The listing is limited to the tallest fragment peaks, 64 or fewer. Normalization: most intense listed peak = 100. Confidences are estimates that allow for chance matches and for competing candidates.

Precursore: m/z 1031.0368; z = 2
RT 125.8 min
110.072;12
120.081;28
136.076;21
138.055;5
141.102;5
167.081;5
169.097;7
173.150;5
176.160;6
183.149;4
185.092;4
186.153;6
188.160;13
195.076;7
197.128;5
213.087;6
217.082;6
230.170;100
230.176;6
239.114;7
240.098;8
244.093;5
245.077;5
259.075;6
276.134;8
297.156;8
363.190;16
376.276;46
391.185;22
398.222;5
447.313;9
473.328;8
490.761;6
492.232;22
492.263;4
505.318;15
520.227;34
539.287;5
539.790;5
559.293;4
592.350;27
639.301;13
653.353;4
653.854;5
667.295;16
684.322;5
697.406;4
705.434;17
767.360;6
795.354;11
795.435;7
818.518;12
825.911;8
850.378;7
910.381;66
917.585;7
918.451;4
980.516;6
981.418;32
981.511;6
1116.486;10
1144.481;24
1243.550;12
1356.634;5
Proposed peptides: unidentified

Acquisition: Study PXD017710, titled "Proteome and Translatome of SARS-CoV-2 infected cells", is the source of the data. The sample analysed here came from Homo sapiens. Recorded for this sample: run type: fraction series; material: cells; fraction: 3. The protease here was trypsin. Peptides were fragmented with HCD and the spectra were recorded on Q Exactive HF.